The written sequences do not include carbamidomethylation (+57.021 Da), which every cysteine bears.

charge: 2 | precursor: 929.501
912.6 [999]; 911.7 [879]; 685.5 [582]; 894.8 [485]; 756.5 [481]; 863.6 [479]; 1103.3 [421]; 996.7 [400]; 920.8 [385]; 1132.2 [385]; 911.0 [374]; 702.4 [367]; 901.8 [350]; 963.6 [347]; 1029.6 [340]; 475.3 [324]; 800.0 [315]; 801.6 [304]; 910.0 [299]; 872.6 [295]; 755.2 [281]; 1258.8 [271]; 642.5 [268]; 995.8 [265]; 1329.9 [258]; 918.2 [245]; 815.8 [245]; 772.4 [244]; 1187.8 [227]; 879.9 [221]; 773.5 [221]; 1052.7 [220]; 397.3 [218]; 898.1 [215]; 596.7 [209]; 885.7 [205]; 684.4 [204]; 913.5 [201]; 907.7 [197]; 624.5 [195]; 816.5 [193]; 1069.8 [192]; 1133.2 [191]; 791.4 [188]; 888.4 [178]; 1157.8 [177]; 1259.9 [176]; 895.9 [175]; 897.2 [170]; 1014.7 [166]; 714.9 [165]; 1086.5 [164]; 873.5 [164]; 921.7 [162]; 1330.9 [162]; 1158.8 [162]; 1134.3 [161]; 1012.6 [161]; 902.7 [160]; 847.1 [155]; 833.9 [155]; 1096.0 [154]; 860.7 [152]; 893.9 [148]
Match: NLSDVATKQEGLENVLK
Chance of being right: 0.99
Elemental formula: C79H136N22O29; Calculated monoisotopic mass: 1856.9844 Da; Protein: Junction plakoglobin (Jup, Q6P0K8); Protein positions: 378-394; Taxon: Rattus norvegicus
Interpreted peaks: 920.8 parent-H2O++, 901.8 y8, 1029.6 y9, 800.0 b15++, 872.6 y16++, 1258.8 y11, 1329.9 y12, 772.4 y7 or y14++, 684.4 b7-NH3, 1157.8 y10, 1259.9 y11 isotope, 1086.5 b10, 1330.9 y12 isotope, 1158.8 y10 isotope, 1012.6 y9-NH3, 902.7 y8 isotope

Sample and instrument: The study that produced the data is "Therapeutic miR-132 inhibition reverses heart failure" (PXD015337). Species of origin: Rattus norvegicus. Sample conditions: material: neonatal rat cardiomyocytes, membrane protein fraction. Protein cleavage by trypsin. Mass spectrometer used: Orbitrap Fusion Lumos. Low-resolution MS/MS; allow 0.5 m/z on fragment masses.